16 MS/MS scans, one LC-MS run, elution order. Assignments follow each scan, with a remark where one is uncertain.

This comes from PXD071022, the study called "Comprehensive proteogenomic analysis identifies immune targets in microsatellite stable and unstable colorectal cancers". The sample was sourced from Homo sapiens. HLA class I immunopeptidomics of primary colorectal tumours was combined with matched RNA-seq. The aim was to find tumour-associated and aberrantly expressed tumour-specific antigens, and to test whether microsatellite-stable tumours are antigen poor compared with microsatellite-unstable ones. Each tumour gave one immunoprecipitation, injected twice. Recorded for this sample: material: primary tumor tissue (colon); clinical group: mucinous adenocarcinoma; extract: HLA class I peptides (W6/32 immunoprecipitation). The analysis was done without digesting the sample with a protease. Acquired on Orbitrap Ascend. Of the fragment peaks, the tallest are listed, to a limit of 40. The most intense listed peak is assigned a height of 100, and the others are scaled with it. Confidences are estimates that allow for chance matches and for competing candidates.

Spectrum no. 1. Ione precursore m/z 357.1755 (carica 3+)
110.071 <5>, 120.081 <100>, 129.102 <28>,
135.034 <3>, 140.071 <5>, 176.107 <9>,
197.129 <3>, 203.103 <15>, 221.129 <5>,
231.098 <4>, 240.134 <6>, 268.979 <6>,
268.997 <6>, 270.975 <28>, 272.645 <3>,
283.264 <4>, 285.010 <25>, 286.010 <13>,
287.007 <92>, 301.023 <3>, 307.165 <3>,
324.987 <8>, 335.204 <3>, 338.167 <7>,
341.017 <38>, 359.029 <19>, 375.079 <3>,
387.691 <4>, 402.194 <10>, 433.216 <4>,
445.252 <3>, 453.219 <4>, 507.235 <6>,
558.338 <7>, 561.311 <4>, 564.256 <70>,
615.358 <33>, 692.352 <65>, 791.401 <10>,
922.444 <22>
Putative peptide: none found

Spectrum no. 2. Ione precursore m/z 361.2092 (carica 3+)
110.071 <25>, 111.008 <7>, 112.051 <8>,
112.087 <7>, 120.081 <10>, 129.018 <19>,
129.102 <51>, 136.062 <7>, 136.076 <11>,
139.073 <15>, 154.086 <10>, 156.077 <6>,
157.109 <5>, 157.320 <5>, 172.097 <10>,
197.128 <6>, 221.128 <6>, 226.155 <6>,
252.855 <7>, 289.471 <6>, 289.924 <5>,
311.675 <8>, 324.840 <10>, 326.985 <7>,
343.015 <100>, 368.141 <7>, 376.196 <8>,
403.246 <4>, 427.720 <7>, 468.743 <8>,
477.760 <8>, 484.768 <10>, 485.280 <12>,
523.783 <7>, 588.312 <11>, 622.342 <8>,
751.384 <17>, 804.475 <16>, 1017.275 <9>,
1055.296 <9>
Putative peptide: RISQHEAKI
Probability correct: 0.60
Annotated peaks:
110.071 <25> = immonium H, 111.008 <7> = unknown, 112.051 <8> = unknown,
112.087 <7> = immonium R-NH3, 120.081 <10> = unknown, 129.018 <19> = unknown,
129.102 <51> = unknown, 136.062 <7> = unknown, 136.076 <11> = unknown,
139.073 <15> = unknown, 154.086 <10> = unknown, 156.077 <6> = unknown,
157.109 <5> = unknown, 157.320 <5> = unknown, 172.097 <10> = unknown,
197.128 <6> = unknown, 221.128 <6> = unknown, 226.155 <6> = unknown,
252.855 <7> = unknown, 289.471 <6> = unknown, 289.924 <5> = unknown,
311.675 <8> = b5++, 324.840 <10> = unknown, 326.985 <7> = unknown,
343.015 <100> = unknown, 368.141 <7> = unknown, 376.196 <8> = b6++,
403.246 <4> = unknown, 427.720 <7> = unknown, 468.743 <8> = unknown,
477.760 <8> = unknown, 484.768 <10> = unknown, 485.280 <12> = b4,
523.783 <7> = unknown, 588.312 <11> = unknown, 622.342 <8> = b5,
751.384 <17> = b6, 804.475 <16> = unknown, 1017.275 <9> = unknown,
1055.296 <9> = unknown

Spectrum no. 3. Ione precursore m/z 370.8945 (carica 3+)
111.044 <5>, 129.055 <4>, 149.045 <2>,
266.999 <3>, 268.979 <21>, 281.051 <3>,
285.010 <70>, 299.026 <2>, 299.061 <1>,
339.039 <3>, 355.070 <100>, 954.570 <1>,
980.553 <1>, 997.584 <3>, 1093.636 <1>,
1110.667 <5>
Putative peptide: RPKMPGRRL
Probability correct: 0.40
Annotated peaks:
111.044 <5> = unknown, 129.055 <4> = unknown, 149.045 <2> = unknown,
266.999 <3> = unknown, 268.979 <21> = unknown, 281.051 <3> = unknown,
285.010 <70> = unknown, 299.026 <2> = unknown, 299.061 <1> = unknown,
339.039 <3> = unknown, 355.070 <100> = unknown, 954.570 <1> = y8,
980.553 <1> = unknown, 997.584 <3> = unknown, 1093.636 <1> = unknown,
1110.667 <5> = p

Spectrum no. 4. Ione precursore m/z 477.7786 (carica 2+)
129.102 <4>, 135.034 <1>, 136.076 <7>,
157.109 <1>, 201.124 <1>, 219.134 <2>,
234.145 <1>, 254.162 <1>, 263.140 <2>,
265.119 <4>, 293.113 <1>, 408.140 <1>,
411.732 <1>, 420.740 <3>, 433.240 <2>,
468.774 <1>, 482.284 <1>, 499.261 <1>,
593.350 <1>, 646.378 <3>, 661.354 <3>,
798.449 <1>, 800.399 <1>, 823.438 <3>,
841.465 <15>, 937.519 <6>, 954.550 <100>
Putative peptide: ISRVHAGSK
Probability correct: 0.90
Monoisotopic mass: 953.5407 Da
Annotated peaks:
129.102 <4> = y1-H2O, 135.034 <1> = unknown, 136.076 <7> = unknown,
157.109 <1> = unknown, 201.124 <1> = b2, 219.134 <2> = unknown,
234.145 <1> = y2, 254.162 <1> = unknown, 263.140 <2> = unknown,
265.119 <4> = unknown, 293.113 <1> = unknown, 408.140 <1> = unknown,
411.732 <1> = unknown, 420.740 <3> = unknown, 433.240 <2> = unknown,
468.774 <1> = p-H2O++, 482.284 <1> = unknown, 499.261 <1> = y5,
593.350 <1> = b5, 646.378 <3> = b6-H2O, 661.354 <3> = unknown,
798.449 <1> = unknown, 800.399 <1> = unknown, 823.438 <3> = unknown,
841.465 <15> = y8, 937.519 <6> = unknown, 954.550 <100> = p

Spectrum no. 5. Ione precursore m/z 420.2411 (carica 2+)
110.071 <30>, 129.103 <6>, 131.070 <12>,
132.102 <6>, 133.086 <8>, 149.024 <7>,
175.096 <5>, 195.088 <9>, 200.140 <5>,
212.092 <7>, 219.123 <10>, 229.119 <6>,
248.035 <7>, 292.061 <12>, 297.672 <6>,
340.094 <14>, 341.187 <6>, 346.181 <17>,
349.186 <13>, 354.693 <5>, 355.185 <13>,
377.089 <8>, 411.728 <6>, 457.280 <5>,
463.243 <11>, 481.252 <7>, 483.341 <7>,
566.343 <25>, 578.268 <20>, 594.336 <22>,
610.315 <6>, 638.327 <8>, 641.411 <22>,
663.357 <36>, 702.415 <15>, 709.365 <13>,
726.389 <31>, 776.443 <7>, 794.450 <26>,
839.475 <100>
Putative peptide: HGSKALNL
Probability correct: 0.85
Monoisotopic mass: 838.4661 Da
Annotated peaks:
110.071 <30> = immonium H, 129.103 <6> = unknown, 131.070 <12> = unknown,
132.102 <6> = y1, 133.086 <8> = unknown, 149.024 <7> = unknown,
175.096 <5> = unknown, 195.088 <9> = b2, 200.140 <5> = unknown,
212.092 <7> = unknown, 219.123 <10> = unknown, 229.119 <6> = y2-NH3,
248.035 <7> = unknown, 292.061 <12> = unknown, 297.672 <6> = b6++,
340.094 <14> = unknown, 341.187 <6> = unknown, 346.181 <17> = b7-NH3++,
349.186 <13> = unknown, 354.693 <5> = b7++, 355.185 <13> = unknown,
377.089 <8> = unknown, 411.728 <6> = p-NH3++, 457.280 <5> = unknown,
463.243 <11> = b5-H2O, 481.252 <7> = b5, 483.341 <7> = unknown,
566.343 <25> = a6, 578.268 <20> = unknown, 594.336 <22> = b6,
610.315 <6> = unknown, 638.327 <8> = unknown, 641.411 <22> = unknown,
663.357 <36> = unknown, 702.415 <15> = y7, 709.365 <13> = unknown,
726.389 <31> = unknown, 776.443 <7> = unknown, 794.450 <26> = unknown,
839.475 <100> = p

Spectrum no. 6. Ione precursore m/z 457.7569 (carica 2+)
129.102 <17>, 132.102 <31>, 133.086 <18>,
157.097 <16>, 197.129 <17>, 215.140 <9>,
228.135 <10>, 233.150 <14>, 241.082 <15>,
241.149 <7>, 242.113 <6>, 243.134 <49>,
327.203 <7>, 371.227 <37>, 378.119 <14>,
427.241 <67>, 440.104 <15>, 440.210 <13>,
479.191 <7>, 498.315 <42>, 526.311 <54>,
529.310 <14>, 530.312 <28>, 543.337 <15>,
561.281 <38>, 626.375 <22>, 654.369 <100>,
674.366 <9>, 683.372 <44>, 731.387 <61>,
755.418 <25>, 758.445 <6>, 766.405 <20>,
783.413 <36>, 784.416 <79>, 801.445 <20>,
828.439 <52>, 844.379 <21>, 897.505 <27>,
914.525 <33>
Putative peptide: RVGNVQEL
Probability correct: 0.80
Annotated peaks:
129.102 <17> = unknown, 132.102 <31> = y1, 133.086 <18> = unknown,
157.097 <16> = unknown, 197.129 <17> = unknown, 215.140 <9> = unknown,
228.135 <10> = unknown, 233.150 <14> = unknown, 241.082 <15> = unknown,
241.149 <7> = unknown, 242.113 <6> = unknown, 243.134 <49> = y2-H2O,
327.203 <7> = unknown, 371.227 <37> = unknown, 378.119 <14> = unknown,
427.241 <67> = b4, 440.104 <15> = unknown, 440.210 <13> = unknown,
479.191 <7> = unknown, 498.315 <42> = a5, 526.311 <54> = b5,
529.310 <14> = unknown, 530.312 <28> = unknown, 543.337 <15> = unknown,
561.281 <38> = unknown, 626.375 <22> = a6, 654.369 <100> = b6,
674.366 <9> = unknown, 683.372 <44> = unknown, 731.387 <61> = unknown,
755.418 <25> = a7, 758.445 <6> = unknown, 766.405 <20> = unknown,
783.413 <36> = b7, 784.416 <79> = unknown, 801.445 <20> = unknown,
828.439 <52> = unknown, 844.379 <21> = unknown, 897.505 <27> = unknown,
914.525 <33> = unknown

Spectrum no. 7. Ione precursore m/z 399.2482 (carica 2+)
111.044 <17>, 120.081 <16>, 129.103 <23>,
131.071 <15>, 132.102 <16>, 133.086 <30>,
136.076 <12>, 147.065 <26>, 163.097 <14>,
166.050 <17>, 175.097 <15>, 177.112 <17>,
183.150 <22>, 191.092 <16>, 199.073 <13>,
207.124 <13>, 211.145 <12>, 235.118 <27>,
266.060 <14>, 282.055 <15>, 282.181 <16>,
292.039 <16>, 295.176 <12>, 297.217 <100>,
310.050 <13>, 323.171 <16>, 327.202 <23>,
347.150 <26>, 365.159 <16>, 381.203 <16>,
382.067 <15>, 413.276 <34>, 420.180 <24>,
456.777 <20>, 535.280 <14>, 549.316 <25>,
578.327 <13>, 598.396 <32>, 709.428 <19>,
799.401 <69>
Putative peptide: AQGKPLAL
Probability correct: 0.45
Annotated peaks:
111.044 <17> = unknown, 120.081 <16> = unknown, 129.103 <23> = unknown,
131.071 <15> = unknown, 132.102 <16> = y1, 133.086 <30> = unknown,
136.076 <12> = unknown, 147.065 <26> = unknown, 163.097 <14> = unknown,
166.050 <17> = unknown, 175.097 <15> = unknown, 177.112 <17> = unknown,
183.150 <22> = unknown, 191.092 <16> = unknown, 199.073 <13> = unknown,
207.124 <13> = unknown, 211.145 <12> = unknown, 235.118 <27> = unknown,
266.060 <14> = unknown, 282.055 <15> = unknown, 282.181 <16> = unknown,
292.039 <16> = unknown, 295.176 <12> = unknown, 297.217 <100> = unknown,
310.050 <13> = unknown, 323.171 <16> = unknown, 327.202 <23> = unknown,
347.150 <26> = unknown, 365.159 <16> = unknown, 381.203 <16> = unknown,
382.067 <15> = unknown, 413.276 <34> = y4, 420.180 <24> = unknown,
456.777 <20> = unknown, 535.280 <14> = unknown, 549.316 <25> = unknown,
578.327 <13> = b6-NH3, 598.396 <32> = y6, 709.428 <19> = y7-NH3,
799.401 <69> = unknown

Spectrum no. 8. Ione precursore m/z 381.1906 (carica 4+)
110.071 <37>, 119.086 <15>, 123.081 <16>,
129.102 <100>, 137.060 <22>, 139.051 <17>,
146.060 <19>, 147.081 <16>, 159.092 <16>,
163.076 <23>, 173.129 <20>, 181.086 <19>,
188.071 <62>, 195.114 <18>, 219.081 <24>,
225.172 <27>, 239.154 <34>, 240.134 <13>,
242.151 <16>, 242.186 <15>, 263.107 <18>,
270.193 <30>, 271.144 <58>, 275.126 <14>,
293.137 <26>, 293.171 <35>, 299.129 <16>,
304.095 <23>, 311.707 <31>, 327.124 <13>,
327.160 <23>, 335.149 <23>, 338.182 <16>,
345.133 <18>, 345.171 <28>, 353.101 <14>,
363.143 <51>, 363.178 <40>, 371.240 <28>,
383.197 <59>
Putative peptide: unidentified

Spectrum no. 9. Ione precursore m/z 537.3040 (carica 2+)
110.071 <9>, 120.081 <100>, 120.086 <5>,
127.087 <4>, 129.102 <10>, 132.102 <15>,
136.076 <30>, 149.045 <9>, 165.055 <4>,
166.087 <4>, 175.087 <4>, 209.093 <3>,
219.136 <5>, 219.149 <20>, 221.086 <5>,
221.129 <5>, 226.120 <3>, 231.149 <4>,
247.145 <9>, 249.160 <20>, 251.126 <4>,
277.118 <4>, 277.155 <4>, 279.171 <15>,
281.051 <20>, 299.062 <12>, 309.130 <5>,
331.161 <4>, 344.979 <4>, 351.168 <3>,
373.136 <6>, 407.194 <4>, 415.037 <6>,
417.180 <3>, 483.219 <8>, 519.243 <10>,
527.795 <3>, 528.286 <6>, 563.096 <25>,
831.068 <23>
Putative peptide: no reliable match

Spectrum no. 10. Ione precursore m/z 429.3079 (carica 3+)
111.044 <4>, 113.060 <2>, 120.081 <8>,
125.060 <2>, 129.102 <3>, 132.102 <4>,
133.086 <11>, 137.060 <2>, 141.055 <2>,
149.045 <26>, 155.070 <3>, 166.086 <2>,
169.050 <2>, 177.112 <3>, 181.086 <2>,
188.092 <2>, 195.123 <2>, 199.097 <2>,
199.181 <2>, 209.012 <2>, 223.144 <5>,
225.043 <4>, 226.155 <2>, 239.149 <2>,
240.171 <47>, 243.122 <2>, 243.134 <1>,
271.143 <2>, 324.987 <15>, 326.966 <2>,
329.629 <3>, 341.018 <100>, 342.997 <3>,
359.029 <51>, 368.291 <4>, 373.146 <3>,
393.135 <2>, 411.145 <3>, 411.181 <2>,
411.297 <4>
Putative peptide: none found

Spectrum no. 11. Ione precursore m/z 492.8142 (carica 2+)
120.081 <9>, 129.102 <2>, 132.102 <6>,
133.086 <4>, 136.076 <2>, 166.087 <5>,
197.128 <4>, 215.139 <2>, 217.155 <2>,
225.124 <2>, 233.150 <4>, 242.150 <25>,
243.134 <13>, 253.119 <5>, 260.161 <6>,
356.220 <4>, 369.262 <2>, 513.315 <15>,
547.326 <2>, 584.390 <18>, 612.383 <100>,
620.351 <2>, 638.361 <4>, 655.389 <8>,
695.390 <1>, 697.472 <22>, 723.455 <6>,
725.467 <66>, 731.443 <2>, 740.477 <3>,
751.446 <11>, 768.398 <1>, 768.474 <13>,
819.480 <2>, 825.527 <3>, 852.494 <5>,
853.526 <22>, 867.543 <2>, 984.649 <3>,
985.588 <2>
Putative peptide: RVISGVLQL
Probability correct: 0.95
Monoisotopic mass: 983.6128 Da
Annotated peaks:
120.081 <9> = unknown, 129.102 <2> = unknown, 132.102 <6> = y1,
133.086 <4> = unknown, 136.076 <2> = unknown, 166.087 <5> = unknown,
197.128 <4> = unknown, 215.139 <2> = unknown, 217.155 <2> = unknown,
225.124 <2> = unknown, 233.150 <4> = unknown, 242.150 <25> = y2-H2O,
243.134 <13> = y2-NH3, 253.119 <5> = unknown, 260.161 <6> = y2,
356.220 <4> = y3-NH3, 369.262 <2> = b3, 513.315 <15> = b5,
547.326 <2> = unknown, 584.390 <18> = a6, 612.383 <100> = b6,
620.351 <2> = unknown, 638.361 <4> = unknown, 655.389 <8> = unknown,
695.390 <1> = unknown, 697.472 <22> = a7, 723.455 <6> = unknown,
725.467 <66> = b7, 731.443 <2> = unknown, 740.477 <3> = unknown,
751.446 <11> = unknown, 768.398 <1> = unknown, 768.474 <13> = unknown,
819.480 <2> = unknown, 825.527 <3> = a8, 852.494 <5> = unknown,
853.526 <22> = b8, 867.543 <2> = unknown, 984.649 <3> = unknown,
985.588 <2> = unknown

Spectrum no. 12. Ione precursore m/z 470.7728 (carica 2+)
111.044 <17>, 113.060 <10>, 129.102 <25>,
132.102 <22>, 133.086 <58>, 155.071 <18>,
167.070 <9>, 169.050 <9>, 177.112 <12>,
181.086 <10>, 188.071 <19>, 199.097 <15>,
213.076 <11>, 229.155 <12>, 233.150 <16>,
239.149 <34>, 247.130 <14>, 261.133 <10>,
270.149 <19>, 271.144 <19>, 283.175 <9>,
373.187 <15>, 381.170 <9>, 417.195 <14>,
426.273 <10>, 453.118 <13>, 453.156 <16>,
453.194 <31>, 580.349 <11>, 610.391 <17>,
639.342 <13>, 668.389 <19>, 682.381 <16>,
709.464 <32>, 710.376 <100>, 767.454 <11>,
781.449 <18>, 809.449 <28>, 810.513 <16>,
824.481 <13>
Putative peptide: RPGAAWAVL
Probability correct: 0.50
Annotated peaks:
111.044 <17> = unknown, 113.060 <10> = unknown, 129.102 <25> = unknown,
132.102 <22> = y1, 133.086 <58> = unknown, 155.071 <18> = unknown,
167.070 <9> = unknown, 169.050 <9> = unknown, 177.112 <12> = unknown,
181.086 <10> = unknown, 188.071 <19> = unknown, 199.097 <15> = unknown,
213.076 <11> = unknown, 229.155 <12> = unknown, 233.150 <16> = unknown,
239.149 <34> = unknown, 247.130 <14> = unknown, 261.133 <10> = unknown,
270.149 <19> = unknown, 271.144 <19> = unknown, 283.175 <9> = unknown,
373.187 <15> = unknown, 381.170 <9> = unknown, 417.195 <14> = unknown,
426.273 <10> = unknown, 453.118 <13> = unknown, 453.156 <16> = unknown,
453.194 <31> = unknown, 580.349 <11> = unknown, 610.391 <17> = unknown,
639.342 <13> = b6, 668.389 <19> = unknown, 682.381 <16> = a7,
709.464 <32> = unknown, 710.376 <100> = b7, 767.454 <11> = unknown,
781.449 <18> = a8, 809.449 <28> = b8, 810.513 <16> = unknown,
824.481 <13> = unknown

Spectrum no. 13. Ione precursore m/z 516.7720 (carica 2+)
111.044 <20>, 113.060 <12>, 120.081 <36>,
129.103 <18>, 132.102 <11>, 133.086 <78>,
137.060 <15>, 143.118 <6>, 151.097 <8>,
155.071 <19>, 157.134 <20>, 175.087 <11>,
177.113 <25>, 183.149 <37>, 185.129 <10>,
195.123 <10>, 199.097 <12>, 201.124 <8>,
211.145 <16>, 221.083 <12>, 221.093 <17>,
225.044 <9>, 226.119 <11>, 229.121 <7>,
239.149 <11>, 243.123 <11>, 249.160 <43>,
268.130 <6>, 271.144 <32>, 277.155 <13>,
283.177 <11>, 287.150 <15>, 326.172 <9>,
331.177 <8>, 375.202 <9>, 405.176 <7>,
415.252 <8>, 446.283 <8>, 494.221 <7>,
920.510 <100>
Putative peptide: not identified

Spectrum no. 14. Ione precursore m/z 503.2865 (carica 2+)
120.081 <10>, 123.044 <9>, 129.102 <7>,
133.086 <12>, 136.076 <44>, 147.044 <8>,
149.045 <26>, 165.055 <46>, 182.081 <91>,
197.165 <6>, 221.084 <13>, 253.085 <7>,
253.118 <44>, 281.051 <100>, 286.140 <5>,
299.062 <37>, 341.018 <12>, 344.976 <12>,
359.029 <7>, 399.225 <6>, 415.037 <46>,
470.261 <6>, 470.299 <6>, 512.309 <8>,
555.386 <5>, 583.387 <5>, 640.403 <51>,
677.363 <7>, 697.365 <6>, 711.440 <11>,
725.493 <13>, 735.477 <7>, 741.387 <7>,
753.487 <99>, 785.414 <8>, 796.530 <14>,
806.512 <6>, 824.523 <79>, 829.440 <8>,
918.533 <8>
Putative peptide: LGDLLQLSF
Probability correct: 0.65
Annotated peaks:
120.081 <10> = immonium F, 123.044 <9> = unknown, 129.102 <7> = unknown,
133.086 <12> = unknown, 136.076 <44> = unknown, 147.044 <8> = unknown,
149.045 <26> = unknown, 165.055 <46> = unknown, 182.081 <91> = unknown,
197.165 <6> = unknown, 221.084 <13> = unknown, 253.085 <7> = unknown,
253.118 <44> = y2, 281.051 <100> = unknown, 286.140 <5> = b3,
299.062 <37> = unknown, 341.018 <12> = unknown, 344.976 <12> = unknown,
359.029 <7> = unknown, 399.225 <6> = b4, 415.037 <46> = unknown,
470.261 <6> = unknown, 470.299 <6> = unknown, 512.309 <8> = b5,
555.386 <5> = unknown, 583.387 <5> = unknown, 640.403 <51> = unknown,
677.363 <7> = unknown, 697.365 <6> = unknown, 711.440 <11> = unknown,
725.493 <13> = unknown, 735.477 <7> = unknown, 741.387 <7> = unknown,
753.487 <99> = unknown, 785.414 <8> = unknown, 796.530 <14> = unknown,
806.512 <6> = unknown, 824.523 <79> = unknown, 829.440 <8> = unknown,
918.533 <8> = unknown
Further peaks fit a co-eluting peptide: KILDIGLAY [z=2] - 182.08 y1; 470.30 b4; 640.40 b6; 753.49 b7; 824.52 b8

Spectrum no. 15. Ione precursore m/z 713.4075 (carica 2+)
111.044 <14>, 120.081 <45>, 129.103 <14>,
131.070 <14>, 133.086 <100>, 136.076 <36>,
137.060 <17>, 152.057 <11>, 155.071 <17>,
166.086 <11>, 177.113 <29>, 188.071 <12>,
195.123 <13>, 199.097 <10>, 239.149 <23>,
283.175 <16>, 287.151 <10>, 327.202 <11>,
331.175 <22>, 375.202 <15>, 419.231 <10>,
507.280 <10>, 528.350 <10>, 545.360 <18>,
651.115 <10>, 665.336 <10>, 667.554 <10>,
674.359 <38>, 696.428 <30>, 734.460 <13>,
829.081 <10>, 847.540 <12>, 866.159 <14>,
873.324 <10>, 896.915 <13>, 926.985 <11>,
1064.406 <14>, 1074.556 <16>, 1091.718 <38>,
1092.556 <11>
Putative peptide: not identified

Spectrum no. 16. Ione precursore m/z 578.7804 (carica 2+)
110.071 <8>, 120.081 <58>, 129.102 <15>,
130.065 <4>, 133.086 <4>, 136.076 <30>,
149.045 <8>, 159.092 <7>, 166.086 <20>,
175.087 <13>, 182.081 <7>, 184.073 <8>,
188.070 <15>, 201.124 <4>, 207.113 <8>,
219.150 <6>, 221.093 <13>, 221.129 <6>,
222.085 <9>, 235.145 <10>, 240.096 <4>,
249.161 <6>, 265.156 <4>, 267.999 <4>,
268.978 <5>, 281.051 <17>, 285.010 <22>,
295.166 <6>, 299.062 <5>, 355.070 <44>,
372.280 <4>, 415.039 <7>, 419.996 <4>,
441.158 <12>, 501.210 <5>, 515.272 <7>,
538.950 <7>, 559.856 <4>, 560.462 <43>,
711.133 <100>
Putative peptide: unidentified